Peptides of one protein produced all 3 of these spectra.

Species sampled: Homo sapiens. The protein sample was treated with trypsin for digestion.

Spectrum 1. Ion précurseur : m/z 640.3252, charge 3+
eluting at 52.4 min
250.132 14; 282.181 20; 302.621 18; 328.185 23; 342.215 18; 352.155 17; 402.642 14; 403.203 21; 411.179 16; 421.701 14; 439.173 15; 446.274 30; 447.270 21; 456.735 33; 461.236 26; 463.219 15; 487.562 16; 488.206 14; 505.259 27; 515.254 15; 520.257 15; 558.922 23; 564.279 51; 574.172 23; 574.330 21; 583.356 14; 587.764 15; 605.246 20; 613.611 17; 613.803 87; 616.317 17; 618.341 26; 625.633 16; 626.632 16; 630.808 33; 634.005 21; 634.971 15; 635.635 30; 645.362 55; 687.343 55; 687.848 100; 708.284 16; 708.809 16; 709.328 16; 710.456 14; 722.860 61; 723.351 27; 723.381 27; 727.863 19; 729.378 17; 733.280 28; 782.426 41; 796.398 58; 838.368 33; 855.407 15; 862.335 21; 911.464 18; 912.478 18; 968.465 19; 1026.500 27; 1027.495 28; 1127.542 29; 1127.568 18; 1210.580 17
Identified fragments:
* 613.803 = y11^2+
* 722.860 = y13^2+
* 796.398 = y14^2+
* 645.362 = y6
* 687.343 = y12^2+
* 564.279 = y10^2+
* 782.426 = y7
* 446.274 = y4
* 1127.542 = y10
* 1027.495 = y9 isotope
* 1026.500 = y9
* 328.185 = b3
* 574.330 = y5
* 911.464 = y8
* 463.219 = FVTD internal
Likeliest peptide: EVVFAFVTDEHAQGTLR
How sure: very strong
Not ruled out: none found

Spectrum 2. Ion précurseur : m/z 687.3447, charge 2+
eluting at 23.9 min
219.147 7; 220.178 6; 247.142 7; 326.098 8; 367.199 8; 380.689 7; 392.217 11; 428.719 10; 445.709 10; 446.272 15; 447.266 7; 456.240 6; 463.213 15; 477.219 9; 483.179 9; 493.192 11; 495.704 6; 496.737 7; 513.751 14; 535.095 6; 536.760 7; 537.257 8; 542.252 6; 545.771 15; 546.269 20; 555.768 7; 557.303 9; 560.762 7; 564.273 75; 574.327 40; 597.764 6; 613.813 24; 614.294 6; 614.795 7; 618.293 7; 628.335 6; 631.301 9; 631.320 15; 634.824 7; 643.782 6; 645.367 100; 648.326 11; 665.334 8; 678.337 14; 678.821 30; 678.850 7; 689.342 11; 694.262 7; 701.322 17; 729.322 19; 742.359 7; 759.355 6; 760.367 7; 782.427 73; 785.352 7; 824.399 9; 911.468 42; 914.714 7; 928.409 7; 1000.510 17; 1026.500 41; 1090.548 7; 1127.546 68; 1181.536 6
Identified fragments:
* 645.367 = y6
* 564.273 = y10^2+
* 782.427 = y7
* 1127.546 = y10
* 911.468 = y8
* 1026.500 = y9
* 574.327 = y5
* 678.821 = parent-17^2+
* 613.813 = y11^2+
* 729.322 = b6
* 701.322 = a6
* 446.272 = y4
* 463.213 = b4
* 513.751 = y9^2+
* 678.337 = parent-18^2+
* 557.303 = y5-17
* 247.142 = b2
* 928.409 = b8
* 555.768 = y10-17^2+
* 219.147 = a2
* 456.240 = y8^2+
* 628.335 = y6-17
* 1181.536 = b11-18
Likeliest peptide: FVTDEHAQGTLR
How sure: very strong
Not ruled out: none found

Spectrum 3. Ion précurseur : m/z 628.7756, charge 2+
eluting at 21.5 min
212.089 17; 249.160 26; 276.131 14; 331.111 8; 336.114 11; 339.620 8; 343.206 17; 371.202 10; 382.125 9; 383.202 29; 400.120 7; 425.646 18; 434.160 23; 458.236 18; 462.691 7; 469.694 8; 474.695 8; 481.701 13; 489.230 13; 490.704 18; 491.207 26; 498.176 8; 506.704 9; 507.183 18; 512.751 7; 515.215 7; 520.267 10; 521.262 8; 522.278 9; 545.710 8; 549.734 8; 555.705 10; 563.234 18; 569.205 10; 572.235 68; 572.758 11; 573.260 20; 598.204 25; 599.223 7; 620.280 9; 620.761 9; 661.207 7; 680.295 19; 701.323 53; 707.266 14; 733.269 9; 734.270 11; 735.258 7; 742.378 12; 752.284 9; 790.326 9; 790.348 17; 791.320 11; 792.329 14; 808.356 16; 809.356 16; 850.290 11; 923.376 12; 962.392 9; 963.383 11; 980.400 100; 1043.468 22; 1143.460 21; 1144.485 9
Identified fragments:
* 980.400 = y8
* 572.235 = y9^2+
* 383.202 = y3
* 249.160 = a2
* 1143.460 = y9
* 680.295 = y5
* 490.704 = y8^2+
* 563.234 = b9^2+
* 809.356 = y6 isotope
* 808.356 = y6
* 481.701 = y8-18^2+
* 923.376 = y7
* 963.383 = y8-17
* 791.320 = y6-17
* 520.267 = y4
* 962.392 = y8-18
Likeliest peptide: LYGDQC[Carbamidomethyl]HHNL
How sure: very strong
Not ruled out: none found

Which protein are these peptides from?
Glucagon receptor (GCGR, P47871).

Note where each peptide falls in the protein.
LYGDQCHHNL (38-47), EVVFAFVTDEHAQGTLR (362-378), FVTDEHAQGTLR (367-378).

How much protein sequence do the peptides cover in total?
27 of 477 residues (6%).